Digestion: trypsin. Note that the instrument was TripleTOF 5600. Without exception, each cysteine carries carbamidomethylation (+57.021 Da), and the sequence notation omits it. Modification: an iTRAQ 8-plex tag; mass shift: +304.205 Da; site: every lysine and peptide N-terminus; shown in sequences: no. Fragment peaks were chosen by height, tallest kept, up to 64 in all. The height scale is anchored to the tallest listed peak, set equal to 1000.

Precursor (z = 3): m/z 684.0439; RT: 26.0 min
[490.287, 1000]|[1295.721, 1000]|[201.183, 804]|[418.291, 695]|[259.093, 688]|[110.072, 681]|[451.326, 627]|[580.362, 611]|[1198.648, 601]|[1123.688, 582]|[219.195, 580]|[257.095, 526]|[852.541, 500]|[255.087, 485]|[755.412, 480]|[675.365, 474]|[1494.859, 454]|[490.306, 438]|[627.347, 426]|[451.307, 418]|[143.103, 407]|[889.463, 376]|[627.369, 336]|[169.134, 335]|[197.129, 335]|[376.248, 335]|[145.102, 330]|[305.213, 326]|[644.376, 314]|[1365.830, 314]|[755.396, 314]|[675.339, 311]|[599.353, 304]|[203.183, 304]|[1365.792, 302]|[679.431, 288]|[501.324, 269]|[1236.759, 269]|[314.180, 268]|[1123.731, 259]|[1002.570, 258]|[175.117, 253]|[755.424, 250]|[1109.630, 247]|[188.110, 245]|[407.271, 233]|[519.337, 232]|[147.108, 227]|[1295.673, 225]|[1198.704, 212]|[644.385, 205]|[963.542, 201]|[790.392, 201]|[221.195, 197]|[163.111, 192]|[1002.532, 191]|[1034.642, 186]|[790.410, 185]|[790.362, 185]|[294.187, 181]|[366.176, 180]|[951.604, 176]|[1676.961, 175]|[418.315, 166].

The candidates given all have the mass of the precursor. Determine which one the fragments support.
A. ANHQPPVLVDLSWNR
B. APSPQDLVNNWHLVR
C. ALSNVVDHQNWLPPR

The answer is A, ANHQPPVLVDLSWNR.

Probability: 99%
Ion assignments: y1 = 175.117; y5 = 675.365; y6 = 790.392; y7 = 889.463; y8 = 1002.532; y10 = 1198.648; y11 = 1295.721; b1 = 376.248; b2 = 490.287; b3 = 627.347; b3++ = 314.180; b4 = 755.412; a3 = 599.353; H immonium = 110.072; intact tag = 305.213